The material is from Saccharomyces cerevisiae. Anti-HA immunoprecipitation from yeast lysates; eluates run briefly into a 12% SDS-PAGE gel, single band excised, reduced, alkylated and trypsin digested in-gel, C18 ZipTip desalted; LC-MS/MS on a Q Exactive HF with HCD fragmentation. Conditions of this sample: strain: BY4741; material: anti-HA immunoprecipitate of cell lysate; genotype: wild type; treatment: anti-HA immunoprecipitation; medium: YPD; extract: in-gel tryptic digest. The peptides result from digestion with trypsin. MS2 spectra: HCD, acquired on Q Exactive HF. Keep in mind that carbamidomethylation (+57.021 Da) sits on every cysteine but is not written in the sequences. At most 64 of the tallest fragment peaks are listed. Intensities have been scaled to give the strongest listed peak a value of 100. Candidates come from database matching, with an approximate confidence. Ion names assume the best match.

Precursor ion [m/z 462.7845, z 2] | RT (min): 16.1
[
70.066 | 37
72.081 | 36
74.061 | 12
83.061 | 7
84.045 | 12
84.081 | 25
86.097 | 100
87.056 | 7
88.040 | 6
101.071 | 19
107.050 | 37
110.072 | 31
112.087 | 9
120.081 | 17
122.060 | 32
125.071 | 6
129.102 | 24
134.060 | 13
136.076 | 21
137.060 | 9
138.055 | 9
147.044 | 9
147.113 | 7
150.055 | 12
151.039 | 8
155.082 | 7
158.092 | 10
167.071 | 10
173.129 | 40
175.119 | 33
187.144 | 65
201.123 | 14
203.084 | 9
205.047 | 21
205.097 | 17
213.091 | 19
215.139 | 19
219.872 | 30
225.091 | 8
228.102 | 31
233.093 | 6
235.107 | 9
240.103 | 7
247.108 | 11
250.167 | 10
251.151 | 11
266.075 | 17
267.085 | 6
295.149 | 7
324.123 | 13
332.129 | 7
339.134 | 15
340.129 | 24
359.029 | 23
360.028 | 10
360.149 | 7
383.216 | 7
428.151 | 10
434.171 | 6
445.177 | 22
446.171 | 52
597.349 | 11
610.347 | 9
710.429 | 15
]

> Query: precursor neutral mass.
Multiplying (m/z − 1.00728) by 2 gives a neutral mass of 923.554 Da.

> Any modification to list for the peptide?
No modifications to list.

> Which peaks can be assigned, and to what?
a1+ at 74.061, immonium L/I at 86.097, immonium H at 110.072, immonium R-NH3 at 112.087, y1-NH3+ at 158.092, y1+ at 175.119, a2+ at 187.144, b2+ at 215.139, y2-NH3+ at 295.149, y3+ at 383.216, y5+ at 597.349, y6+ at 710.429

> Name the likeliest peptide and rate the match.
1) TILTIAHR [0.95]

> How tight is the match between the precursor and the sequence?
Compared with the calculated m/z (462.7849), the error amounts to -0.9 ppm.

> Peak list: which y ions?
y1, y3, y5 and y6.

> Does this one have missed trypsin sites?
None were missed.

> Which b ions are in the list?
b2.